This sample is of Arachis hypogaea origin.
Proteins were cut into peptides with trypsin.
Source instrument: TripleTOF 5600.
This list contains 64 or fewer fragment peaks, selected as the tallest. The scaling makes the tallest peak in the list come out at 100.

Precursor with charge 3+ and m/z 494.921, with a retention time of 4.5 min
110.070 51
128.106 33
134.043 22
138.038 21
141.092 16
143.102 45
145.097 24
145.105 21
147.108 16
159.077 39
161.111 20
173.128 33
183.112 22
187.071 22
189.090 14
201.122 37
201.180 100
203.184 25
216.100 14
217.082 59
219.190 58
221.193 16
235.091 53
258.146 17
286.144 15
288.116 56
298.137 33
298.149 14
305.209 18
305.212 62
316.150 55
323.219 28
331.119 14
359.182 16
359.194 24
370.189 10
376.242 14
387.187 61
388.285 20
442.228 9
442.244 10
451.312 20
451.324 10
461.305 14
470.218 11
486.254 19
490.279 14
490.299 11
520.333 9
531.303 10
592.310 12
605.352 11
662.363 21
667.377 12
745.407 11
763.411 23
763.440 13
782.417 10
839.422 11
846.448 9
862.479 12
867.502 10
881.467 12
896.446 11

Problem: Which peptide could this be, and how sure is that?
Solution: VTDAVTGGDK(+304.21)TD
Probability correct: 99%
Other candidates: none

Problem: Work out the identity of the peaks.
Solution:
ion	m/z
y1	134.043
a2	173.128
b2-18	183.112
b2	201.122
int. TGG	216.100
y2-18	217.082
y2	235.091
int. VTG	258.146
int. TDA	288.116
b3-18	298.137
whole tag	305.212
b3	316.150
int. TGGD	331.119
a4	359.194
b4	387.187
b5	486.254
int. GDK(+304.21)	605.352
y3	667.377
y4	782.417
y5	839.422
y6	896.446

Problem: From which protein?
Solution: Uncharacterized protein (DS421_19g665770, A0A6B9VBK0), residues 144 to 155.

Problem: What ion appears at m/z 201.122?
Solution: m/z: 201.122 | Ion: b2 | Description: the first 2 residues (VT), charge 1+

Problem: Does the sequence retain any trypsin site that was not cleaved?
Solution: 1, located after K10.